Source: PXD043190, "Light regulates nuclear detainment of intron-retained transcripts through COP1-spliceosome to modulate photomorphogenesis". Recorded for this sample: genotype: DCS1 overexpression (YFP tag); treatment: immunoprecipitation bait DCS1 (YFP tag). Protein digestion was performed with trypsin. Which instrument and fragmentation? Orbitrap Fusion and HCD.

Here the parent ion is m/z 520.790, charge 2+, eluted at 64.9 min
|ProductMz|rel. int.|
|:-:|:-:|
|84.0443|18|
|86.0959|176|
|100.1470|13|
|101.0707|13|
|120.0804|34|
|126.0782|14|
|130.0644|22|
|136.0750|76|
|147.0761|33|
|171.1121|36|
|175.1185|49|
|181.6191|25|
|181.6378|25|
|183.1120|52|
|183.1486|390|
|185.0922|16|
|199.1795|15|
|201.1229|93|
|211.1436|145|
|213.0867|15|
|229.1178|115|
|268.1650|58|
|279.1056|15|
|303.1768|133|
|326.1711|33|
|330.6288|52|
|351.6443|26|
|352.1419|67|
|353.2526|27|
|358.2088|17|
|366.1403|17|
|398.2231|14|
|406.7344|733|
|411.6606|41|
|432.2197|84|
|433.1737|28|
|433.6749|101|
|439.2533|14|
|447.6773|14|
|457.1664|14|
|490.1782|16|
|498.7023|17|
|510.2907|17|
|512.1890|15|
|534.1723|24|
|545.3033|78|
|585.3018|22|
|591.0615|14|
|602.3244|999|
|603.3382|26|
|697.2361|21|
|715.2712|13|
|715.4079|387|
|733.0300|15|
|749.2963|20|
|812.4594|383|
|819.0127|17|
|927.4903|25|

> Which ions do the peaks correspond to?
175.1185 y1
303.1768 y2
432.2197 y3
545.3033 y4
602.3244 y5
715.4079 y6
358.2088 y6(2+)
812.4594 y7
406.7344 y7(2+)
927.4903 y8
229.1178 b2
326.1711 b3
439.2533 b4
585.3018 y5-17
398.2231 y7-17(2+)
201.1229 a2
171.1121 int. LG
183.1486 int. PL-28
185.0922 int. DP-28
211.1436 int. PL
213.0867 int. DP
268.1650 int. PLG
510.2907 int. PLGLE
84.0443 imm(E-18)
86.0959 imm(L/I)
101.0707 imm(Q)

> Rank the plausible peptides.
1. LDPLGLEQR	99%

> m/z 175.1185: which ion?
Peak at m/z 175.1185, assigned y1: the last residue (R), charge 1+.

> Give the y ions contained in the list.
y1, y2, y3, y4, y5, y6, y7 and y8.

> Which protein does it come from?
2-oxoglutarate dehydrogenase, mitochondrial (At3g55410, F4IWV2), residues 138 to 146 (shared; other genes: 2).

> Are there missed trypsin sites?
None present.